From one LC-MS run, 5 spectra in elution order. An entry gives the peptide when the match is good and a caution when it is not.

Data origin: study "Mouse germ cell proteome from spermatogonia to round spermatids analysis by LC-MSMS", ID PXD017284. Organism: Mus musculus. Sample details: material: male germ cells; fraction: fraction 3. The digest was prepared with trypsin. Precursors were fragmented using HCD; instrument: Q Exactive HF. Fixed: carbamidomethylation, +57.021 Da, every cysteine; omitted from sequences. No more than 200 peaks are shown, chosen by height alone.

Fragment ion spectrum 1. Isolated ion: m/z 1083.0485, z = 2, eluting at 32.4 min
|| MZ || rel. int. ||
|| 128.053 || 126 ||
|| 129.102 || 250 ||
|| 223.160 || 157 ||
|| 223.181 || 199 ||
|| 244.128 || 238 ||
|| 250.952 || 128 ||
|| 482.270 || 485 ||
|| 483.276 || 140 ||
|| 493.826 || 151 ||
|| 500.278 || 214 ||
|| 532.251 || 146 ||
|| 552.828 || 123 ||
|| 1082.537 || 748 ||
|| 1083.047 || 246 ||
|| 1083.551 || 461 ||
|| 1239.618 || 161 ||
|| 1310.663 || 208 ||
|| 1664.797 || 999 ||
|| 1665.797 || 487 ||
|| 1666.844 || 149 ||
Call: KDKQPEQATTSNQVASLYR at M+1 (prob. 60%)
Peak assignments: b2 244.128, b4-H2O 482.270, b4-H2O iso1 483.276, b4 500.278, precursor^2 1082.537, precursor^2 iso1 1083.047, precursor^2 iso2 1083.551, y11 1239.618, y12 1310.663, y15 1664.797, y15 iso1 1665.797

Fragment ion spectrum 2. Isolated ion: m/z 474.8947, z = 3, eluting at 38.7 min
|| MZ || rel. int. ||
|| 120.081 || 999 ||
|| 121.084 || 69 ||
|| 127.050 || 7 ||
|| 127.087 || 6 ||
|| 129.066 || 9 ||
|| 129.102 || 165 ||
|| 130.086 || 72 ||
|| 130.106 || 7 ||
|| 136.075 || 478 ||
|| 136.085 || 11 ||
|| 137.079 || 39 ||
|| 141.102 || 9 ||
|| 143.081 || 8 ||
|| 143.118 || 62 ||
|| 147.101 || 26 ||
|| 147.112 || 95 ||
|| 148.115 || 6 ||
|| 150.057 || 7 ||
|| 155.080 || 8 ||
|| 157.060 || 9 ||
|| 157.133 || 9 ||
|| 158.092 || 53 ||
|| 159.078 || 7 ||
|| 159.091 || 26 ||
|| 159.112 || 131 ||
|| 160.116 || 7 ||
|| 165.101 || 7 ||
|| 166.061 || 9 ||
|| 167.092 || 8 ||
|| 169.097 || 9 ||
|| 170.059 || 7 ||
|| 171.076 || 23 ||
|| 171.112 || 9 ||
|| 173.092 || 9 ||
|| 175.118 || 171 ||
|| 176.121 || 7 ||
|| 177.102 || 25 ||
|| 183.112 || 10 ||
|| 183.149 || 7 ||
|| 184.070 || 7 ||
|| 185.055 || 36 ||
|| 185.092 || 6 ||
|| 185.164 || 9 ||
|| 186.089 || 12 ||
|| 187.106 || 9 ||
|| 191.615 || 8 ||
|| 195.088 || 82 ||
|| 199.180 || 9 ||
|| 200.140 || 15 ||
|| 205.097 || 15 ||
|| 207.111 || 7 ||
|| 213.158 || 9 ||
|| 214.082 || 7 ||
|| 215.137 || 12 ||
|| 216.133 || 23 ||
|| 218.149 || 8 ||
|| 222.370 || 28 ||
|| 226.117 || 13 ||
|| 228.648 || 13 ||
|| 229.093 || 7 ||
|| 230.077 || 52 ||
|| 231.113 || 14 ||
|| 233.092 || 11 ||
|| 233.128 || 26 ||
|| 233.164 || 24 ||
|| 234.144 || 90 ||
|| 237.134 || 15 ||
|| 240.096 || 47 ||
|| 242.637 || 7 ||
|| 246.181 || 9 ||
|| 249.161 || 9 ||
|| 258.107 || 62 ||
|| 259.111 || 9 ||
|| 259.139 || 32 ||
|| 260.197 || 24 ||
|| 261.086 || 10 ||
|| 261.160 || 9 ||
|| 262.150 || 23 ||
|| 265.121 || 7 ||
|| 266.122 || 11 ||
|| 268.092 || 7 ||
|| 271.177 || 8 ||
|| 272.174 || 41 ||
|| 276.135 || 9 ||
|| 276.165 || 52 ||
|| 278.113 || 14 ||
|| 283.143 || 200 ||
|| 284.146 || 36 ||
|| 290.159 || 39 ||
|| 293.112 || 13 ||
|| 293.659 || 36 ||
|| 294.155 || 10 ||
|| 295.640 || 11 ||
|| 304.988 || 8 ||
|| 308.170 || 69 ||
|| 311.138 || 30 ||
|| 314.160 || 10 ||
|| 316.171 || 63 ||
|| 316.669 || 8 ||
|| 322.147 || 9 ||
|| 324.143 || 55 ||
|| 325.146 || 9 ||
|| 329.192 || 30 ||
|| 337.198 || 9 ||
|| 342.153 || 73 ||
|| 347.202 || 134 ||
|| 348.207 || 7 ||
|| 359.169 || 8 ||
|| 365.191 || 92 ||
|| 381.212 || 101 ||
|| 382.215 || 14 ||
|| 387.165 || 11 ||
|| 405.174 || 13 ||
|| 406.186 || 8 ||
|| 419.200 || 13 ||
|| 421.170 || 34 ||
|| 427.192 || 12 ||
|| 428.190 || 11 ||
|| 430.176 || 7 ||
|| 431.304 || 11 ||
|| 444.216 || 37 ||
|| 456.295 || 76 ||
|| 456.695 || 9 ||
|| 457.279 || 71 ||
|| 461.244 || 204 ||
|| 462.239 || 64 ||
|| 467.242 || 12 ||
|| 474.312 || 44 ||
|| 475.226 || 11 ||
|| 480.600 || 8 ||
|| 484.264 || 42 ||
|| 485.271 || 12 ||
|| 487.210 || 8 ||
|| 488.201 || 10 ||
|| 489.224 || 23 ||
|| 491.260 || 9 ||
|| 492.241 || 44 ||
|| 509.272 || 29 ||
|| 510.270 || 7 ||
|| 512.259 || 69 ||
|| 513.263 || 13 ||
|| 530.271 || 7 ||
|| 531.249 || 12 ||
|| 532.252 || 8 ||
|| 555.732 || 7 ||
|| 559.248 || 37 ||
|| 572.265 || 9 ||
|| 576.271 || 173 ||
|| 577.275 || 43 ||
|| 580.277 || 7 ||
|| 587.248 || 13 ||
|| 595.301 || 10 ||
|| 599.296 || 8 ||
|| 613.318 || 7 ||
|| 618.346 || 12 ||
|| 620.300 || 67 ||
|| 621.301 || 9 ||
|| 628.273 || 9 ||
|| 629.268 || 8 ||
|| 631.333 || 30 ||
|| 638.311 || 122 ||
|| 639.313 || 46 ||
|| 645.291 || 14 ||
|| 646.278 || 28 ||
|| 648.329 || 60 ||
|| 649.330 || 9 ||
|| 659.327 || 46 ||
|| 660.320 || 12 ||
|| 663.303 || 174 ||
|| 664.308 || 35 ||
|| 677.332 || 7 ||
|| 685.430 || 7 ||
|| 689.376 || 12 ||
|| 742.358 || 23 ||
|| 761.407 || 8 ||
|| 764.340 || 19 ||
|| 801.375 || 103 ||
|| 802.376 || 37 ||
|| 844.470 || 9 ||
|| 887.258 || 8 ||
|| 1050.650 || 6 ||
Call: AVHGFFTSN(+0.98)NATR (prob. 95%)
Modifications: deamidation on N9
Calculated mass: 1421.6688 Da
Matched intensity: 46%
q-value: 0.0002
Protein match: 26S proteasome non-ATPase regulatory subunit 3 (Psmd3, P14685)
Species: Mus musculus
Peak assignments: imm F 120.081, imm F iso1 121.084, a2 143.118, internal AT-H2O 155.080, y1-NH3 158.092, y3-H2O^2 165.101, internal HG-CO 167.092, b2 171.112, internal AT 173.092, y1 175.118, y1 iso1 176.121, internal GF-CO 177.102, internal HG 195.088, internal GF 205.097, internal N(+0.98)N 230.077, internal VH 237.134, y2-NH3 259.139, y2 276.165, b3-H2O 290.159, internal VHG 294.155, b3 308.170, y3-H2O 329.192, a4 337.198, internal HGF 342.153, y3 347.202, y3 iso1 348.207, b4 365.191, y4-NH3 444.216, y4 461.244, a5 484.264, a5 iso1 485.271, internal HGFF 489.224, b5 512.259, b5 iso1 513.263, y5-NH3 559.248, y5 576.271, y5 iso1 577.275, a6 631.333, y6-H2O 645.291, y6-NH3 646.278, b6 659.327, y6 663.303, y6 iso1 664.308, b7-H2O 742.358

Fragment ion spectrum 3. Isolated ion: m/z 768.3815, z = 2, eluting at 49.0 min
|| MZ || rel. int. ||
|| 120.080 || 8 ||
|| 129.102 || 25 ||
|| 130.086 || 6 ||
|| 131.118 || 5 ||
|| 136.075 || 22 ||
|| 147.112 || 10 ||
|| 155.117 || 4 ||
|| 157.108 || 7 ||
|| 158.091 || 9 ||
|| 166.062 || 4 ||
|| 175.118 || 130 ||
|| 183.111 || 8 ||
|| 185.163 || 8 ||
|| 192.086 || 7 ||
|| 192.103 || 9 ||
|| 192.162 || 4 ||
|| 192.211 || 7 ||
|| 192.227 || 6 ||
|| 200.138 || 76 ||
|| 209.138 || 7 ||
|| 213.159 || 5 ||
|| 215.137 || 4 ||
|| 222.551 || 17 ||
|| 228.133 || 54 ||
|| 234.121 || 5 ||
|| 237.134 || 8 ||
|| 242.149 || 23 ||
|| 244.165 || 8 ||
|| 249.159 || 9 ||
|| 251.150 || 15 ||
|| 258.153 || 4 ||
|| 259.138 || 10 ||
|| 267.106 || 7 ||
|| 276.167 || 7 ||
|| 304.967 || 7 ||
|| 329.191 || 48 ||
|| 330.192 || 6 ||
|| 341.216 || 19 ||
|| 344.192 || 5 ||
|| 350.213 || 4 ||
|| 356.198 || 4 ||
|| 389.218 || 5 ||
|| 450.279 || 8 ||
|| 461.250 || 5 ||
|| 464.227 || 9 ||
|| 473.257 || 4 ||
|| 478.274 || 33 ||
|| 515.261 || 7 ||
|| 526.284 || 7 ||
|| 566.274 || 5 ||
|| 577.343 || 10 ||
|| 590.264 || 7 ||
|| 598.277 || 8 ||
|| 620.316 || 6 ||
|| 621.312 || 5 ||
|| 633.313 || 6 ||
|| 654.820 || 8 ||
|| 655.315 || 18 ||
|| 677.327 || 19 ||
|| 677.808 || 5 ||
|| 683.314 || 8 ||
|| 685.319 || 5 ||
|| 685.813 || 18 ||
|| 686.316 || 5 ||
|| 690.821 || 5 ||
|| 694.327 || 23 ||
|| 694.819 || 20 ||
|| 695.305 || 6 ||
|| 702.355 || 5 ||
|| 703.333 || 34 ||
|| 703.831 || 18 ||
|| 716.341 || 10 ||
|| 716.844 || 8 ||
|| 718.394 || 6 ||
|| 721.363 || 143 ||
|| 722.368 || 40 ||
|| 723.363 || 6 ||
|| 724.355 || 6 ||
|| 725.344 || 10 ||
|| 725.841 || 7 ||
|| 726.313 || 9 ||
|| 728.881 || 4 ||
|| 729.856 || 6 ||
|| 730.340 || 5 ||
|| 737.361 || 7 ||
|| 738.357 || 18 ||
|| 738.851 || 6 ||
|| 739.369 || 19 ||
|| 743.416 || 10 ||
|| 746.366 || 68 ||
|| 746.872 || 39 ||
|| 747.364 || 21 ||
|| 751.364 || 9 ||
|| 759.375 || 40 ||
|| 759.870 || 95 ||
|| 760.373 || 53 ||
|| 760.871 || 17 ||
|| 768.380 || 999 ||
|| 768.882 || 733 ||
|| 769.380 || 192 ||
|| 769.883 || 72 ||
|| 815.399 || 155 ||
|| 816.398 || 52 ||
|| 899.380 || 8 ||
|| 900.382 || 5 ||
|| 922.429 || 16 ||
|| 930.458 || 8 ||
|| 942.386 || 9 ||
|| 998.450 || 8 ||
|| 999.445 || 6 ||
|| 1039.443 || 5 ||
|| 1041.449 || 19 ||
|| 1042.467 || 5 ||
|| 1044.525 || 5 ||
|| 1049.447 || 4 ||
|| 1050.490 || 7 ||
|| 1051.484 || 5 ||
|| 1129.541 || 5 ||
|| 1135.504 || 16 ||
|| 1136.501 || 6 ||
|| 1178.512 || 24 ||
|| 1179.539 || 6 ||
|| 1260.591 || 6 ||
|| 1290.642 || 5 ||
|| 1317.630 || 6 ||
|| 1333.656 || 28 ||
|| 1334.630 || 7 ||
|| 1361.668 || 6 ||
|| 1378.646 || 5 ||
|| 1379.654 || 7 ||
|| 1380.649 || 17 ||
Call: NLLHVTDTGVGMTR and a sodium ion in place of a proton (+21.982 Da), position not fixed by the fragments (prob. 90%)
Protein match: Endoplasmin (Hsp90b1, P08113)
Species: Mus musculus
Peak assignments: y1-H2O 157.108, y1-NH3 158.091, y1 175.118, a2 200.138, internal HV-CO 209.138, b2 228.133, internal HV 237.134, internal LH 251.150, y2-H2O 258.153, y2-NH3 259.138, y2 276.167, b3 341.216, a4 450.279, b4-NH3 461.250, y4 464.227, b4 478.274, b5 577.343, y11^2 598.277, y6 620.316, y12^2 654.820, y13-H2O^2 702.355, y7 721.363, y7 iso1 722.368, precursor-H2O^2 759.375, precursor-NH3^2 759.870, precursor-NH3^2 iso1 760.373, precursor-NH3^2 iso2 760.871, precursor^2 768.380, precursor^2 iso1 768.882, precursor^2 iso2 769.380, precursor^2 iso3 769.883, b7 815.399, b7 iso1 816.398, y9-NH3 942.386, y10-NH3 1041.449, y11-NH3 1178.512, b12 1260.591

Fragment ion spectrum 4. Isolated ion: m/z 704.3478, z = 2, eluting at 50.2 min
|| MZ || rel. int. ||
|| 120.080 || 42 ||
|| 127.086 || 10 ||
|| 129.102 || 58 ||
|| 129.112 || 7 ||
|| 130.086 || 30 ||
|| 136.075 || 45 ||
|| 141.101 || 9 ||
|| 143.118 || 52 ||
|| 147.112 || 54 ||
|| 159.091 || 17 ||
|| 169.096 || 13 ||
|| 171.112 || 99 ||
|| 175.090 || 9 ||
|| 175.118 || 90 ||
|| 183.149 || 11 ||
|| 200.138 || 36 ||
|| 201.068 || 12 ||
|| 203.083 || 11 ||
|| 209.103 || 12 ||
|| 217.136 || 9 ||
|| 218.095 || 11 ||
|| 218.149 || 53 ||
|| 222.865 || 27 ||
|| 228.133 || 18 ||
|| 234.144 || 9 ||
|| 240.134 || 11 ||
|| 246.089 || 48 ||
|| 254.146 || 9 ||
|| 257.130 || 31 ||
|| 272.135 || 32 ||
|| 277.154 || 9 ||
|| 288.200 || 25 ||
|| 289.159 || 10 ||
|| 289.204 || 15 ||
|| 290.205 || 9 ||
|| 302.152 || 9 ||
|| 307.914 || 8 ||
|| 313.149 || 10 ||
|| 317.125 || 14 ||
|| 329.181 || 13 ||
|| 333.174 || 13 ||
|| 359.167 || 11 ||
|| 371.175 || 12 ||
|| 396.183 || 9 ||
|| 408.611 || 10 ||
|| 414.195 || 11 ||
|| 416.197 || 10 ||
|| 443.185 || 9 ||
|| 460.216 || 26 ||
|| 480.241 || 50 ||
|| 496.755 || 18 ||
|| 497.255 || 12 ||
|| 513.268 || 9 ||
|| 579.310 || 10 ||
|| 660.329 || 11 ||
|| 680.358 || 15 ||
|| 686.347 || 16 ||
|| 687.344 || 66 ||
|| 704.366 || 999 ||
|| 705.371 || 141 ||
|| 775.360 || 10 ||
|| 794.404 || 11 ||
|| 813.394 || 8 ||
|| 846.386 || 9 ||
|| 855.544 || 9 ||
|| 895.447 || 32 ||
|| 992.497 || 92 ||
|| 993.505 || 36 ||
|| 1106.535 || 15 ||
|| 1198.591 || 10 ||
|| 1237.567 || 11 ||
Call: VAMNPTNTVFDAK (prob. 99%)
Modifications: none
Calculated mass: 1406.6864 Da
Matched intensity: 33%
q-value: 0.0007
Protein match: Heat shock cognate 71 kDa protein (Hspa8, P63017)
Species: Mus musculus
Specificity: one end was not made by the enzyme
Peak assignments: imm F 120.080, y1-H2O 129.102, y1-NH3 130.086, a2 143.118, y1 147.112, b2 171.112, internal AM-CO 175.090, y2-H2O 200.138, internal AM 203.083, internal MN-CO 218.095, y2 218.149, internal MN 246.089, b3 302.152, internal NPT 313.149, internal AMN 317.125, y3 333.174, internal PTNT 414.195, b4 416.197, y4 480.241, y9^2 496.755, y9^2 iso1 497.255, y5 579.310, internal PTNTVF 660.329, y6 680.358, y7 794.404, y8 895.447, y9 992.497, y9 iso1 993.505, y10 1106.535, y11 1237.567

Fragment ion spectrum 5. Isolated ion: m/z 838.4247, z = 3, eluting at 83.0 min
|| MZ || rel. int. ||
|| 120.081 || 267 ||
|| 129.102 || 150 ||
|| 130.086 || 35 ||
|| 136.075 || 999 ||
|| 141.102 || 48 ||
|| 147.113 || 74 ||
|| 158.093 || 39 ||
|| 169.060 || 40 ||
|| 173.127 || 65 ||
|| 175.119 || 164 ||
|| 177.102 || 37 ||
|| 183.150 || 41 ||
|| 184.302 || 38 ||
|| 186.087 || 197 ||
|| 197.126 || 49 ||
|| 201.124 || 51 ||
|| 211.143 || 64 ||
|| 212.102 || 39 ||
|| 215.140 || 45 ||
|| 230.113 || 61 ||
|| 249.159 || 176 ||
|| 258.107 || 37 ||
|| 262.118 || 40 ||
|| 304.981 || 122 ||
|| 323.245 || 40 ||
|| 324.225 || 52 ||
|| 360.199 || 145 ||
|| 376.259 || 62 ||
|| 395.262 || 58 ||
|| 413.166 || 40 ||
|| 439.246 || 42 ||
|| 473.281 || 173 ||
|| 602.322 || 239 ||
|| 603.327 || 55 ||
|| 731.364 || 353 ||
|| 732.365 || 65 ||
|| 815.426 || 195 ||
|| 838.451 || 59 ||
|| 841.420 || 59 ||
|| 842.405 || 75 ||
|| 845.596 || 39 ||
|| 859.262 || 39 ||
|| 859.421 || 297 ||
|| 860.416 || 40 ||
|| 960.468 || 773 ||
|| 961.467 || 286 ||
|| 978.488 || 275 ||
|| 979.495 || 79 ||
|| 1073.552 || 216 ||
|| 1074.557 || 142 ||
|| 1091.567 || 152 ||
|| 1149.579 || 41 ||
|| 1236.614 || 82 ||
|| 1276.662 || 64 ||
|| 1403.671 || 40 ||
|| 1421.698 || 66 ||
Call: APLLYEQYIGQYLTQEELNAR at M+1 (prob. 99%)
Modifications: none
Calculated mass: 2511.2646 Da
Matched intensity: 75%
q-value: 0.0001
Protein match: Coiled-coil domain-containing protein 97 (Ccdc97, Q9DBT3)
Species: Mus musculus
Peak assignments: imm Y 136.075, a2 141.102, y1-NH3 158.093, y1 175.119, internal PL-CO 183.150, internal GQ 186.087, internal PL 211.143, internal TQ-H2O 212.102, internal TQ 230.113, internal EQ 258.107, internal PLL 324.225, y3 360.199, b4 395.262, y4 473.281, y5 602.322, y5 iso1 603.327, y6 731.364, y6 iso1 732.365, b7 815.426, y7 859.421, y8 960.468, y8 iso1 961.467, b8 978.488, b8 iso1 979.495, y9 1073.552, y9 iso1 1074.557, b9 1091.567, y10 1236.614, y12-H2O 1403.671, y12 1421.698